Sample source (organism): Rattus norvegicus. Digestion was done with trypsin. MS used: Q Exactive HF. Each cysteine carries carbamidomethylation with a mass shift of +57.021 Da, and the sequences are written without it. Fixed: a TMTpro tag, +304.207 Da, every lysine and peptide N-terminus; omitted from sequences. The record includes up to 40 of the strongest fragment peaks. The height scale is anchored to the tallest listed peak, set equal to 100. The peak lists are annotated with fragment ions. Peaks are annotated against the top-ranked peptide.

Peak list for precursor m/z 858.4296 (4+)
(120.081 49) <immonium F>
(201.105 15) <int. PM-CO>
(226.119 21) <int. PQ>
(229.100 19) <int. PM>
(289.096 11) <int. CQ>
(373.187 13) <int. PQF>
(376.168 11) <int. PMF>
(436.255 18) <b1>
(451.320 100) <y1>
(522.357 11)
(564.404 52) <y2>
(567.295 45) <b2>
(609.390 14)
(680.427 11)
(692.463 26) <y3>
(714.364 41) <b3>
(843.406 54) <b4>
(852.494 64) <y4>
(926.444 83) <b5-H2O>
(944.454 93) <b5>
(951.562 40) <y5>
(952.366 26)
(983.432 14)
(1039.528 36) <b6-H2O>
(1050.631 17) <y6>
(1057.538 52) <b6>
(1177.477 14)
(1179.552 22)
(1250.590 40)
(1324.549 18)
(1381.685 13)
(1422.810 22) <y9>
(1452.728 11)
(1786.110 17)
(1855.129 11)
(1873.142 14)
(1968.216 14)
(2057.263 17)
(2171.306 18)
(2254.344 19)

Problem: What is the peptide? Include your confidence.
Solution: MMFETIPMFSGGTCNPQFVVCQLK
Assignment confidence: 99%

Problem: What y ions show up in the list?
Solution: y1, y2, y3, y4, y5, y6 and y9.

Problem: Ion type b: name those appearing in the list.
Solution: b1, b2, b3, b4, b5 and b6.

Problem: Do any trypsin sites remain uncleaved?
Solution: None were missed.

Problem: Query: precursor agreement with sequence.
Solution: The calculated value is m/z 858.4301, and the resulting error is -0.6 ppm.